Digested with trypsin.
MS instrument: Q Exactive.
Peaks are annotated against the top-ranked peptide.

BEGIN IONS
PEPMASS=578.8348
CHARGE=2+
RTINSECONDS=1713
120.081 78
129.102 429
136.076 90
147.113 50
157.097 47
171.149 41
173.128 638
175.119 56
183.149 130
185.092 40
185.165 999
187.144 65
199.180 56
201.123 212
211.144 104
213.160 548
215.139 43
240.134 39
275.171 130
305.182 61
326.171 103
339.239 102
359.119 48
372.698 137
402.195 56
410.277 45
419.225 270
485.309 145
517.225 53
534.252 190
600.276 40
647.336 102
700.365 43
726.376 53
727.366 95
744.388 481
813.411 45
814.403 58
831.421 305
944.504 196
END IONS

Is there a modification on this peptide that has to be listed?
No reportable modification.

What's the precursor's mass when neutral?
1155.655 Da [(m/z − 1.00728) × 2].

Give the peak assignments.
[(147.11, "y1 +K"), (305.18, "y3 +GT"), (419.23, "y4 +N"), (534.25, "y5 +D"), (647.34, "y6 +L"), (744.39, "y7 +P"), (372.70, "y7++"), (831.42, "y8 +S"), (944.50, "y9 +I"), (213.16, "b2 +VI"), (129.10, "y1-H2O"), (402.20, "y4-NH3"), (517.23, "y5-NH3"), (726.38, "y7-H2O"), (727.37, "y7-NH3"), (813.41, "y8-H2O"), (185.17, "a2"), (157.10, "internal SP-CO"), (173.13, "internal IS-CO"), (183.15, "internal PL-CO"), (185.09, "internal SP"), (201.12, "internal IS"), (211.14, "internal PL"), (326.17, "internal PLD")]

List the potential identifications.
1. VIISPLDNGTK (high)